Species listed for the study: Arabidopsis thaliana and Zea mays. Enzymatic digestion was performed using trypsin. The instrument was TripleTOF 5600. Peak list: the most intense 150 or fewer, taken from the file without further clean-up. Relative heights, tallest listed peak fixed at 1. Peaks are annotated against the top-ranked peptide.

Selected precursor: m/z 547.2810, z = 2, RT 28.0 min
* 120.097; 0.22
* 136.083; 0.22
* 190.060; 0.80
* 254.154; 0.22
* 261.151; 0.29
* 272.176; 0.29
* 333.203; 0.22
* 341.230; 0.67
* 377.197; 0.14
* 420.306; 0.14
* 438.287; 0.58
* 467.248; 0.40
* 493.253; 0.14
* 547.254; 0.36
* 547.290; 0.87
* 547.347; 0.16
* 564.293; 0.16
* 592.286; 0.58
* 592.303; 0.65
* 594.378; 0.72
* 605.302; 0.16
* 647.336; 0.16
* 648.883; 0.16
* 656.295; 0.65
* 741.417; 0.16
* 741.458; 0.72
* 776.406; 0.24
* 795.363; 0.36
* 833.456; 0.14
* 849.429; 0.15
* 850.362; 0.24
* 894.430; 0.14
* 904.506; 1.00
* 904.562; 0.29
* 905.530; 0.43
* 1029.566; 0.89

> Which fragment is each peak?
341.230 (y3 +PPK), 438.287 (y4 +P), 594.378 (y5 +R), 741.458 (y6 +F), 904.506 (y7 +Y), 190.060 (b1 +[Acetyl]-M[Oxidation]), 656.295 (b4 +YFR), 850.362 (b6 +PP), 592.303 (b4-CH4SO), 547.290 (precursor++), 467.248 (internal-YFR)

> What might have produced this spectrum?
- [Acetyl]-M[Oxidation]YFRPPPK	0.99

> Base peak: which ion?
That's y7 at m/z 904.506, in other words the last 7 residues (YFRPPPK), charge 1+.

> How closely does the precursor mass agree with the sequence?
The deviation from the calculated m/z of 547.2786 is +4.4 ppm.

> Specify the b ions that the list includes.
b1, b4 and b6.